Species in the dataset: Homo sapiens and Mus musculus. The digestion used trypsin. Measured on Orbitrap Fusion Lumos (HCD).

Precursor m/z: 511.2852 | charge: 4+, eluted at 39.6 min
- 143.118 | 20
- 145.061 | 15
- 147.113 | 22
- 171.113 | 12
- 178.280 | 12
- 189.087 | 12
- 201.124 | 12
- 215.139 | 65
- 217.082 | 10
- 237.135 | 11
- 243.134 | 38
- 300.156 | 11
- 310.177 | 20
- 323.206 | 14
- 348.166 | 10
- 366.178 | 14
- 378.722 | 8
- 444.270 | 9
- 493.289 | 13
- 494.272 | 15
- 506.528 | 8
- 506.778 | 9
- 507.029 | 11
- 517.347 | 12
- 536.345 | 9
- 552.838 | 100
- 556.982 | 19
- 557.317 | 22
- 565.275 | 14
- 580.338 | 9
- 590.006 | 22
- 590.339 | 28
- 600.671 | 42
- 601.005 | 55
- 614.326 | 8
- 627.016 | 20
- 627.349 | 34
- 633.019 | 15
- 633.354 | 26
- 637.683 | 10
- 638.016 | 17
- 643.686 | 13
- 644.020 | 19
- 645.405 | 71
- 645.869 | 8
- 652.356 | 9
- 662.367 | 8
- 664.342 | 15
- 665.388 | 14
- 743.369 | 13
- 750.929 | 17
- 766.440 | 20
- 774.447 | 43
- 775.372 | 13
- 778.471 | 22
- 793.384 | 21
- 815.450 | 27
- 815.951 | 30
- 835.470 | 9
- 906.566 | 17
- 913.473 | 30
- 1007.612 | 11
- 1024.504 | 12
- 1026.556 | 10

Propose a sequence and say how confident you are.
1) LEGLELRTQDLEGALRTK: 99%

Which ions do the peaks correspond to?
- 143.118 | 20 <none>
- 145.061 | 15 <none>
- 147.113 | 22 <y1+>
- 171.113 | 12 <none>
- 178.280 | 12 <none>
- 189.087 | 12 <none>
- 201.124 | 12 <none>
- 215.139 | 65 <a2+>
- 217.082 | 10 <none>
- 237.135 | 11 <none>
- 243.134 | 38 <b2+>
- 300.156 | 11 <b3+>
- 310.177 | 20 <none>
- 323.206 | 14 <y6++>
- 348.166 | 10 <none>
- 366.178 | 14 <none>
- 378.722 | 8 <y7-H2O++>
- 444.270 | 9 <y8++>
- 493.289 | 13 <none>
- 494.272 | 15 <none>
- 506.528 | 8 <none>
- 506.778 | 9 <none>
- 507.029 | 11 <prec-NH3++++>
- 517.347 | 12 <y4+>
- 536.345 | 9 <none>
- 552.838 | 100 <none>
- 556.982 | 19 <none>
- 557.317 | 22 <none>
- 565.275 | 14 <none>
- 580.338 | 9 <none>
- 590.006 | 22 <none>
- 590.339 | 28 <none>
- 600.671 | 42 <y16+++>
- 601.005 | 55 <y16+++ isotope>
- 614.326 | 8 <none>
- 627.016 | 20 <none>
- 627.349 | 34 <none>
- 633.019 | 15 <none>
- 633.354 | 26 <none>
- 637.683 | 10 <none>
- 638.016 | 17 <none>
- 643.686 | 13 <y17+++>
- 644.020 | 19 <y17+++ isotope>
- 645.405 | 71 <y6+>
- 645.869 | 8 <none>
- 652.356 | 9 <none>
- 662.367 | 8 <none>
- 664.342 | 15 <none>
- 665.388 | 14 <none>
- 743.369 | 13 <none>
- 750.929 | 17 <y13++>
- 766.440 | 20 <none>
- 774.447 | 43 <y7+>
- 775.372 | 13 <none>
- 778.471 | 22 <none>
- 793.384 | 21 <none>
- 815.450 | 27 <y14++>
- 815.951 | 30 <y14++ isotope>
- 835.470 | 9 <none>
- 906.566 | 17 <none>
- 913.473 | 30 <none>
- 1007.612 | 11 <none>
- 1024.504 | 12 <none>
- 1026.556 | 10 <none>

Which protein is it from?
Leucine zipper putative tumor suppressor 1 (LZTS1, Q9Y250, Homo sapiens), residues 426 to 443.

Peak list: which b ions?
b2 and b3.

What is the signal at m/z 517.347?
The ion y4+ gives the peak at m/z 517.347; it corresponds to the last 4 residues (LRTK), charge 1+.

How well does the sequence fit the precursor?
The calculated value is m/z 511.2865, and the resulting error is -2.5 ppm.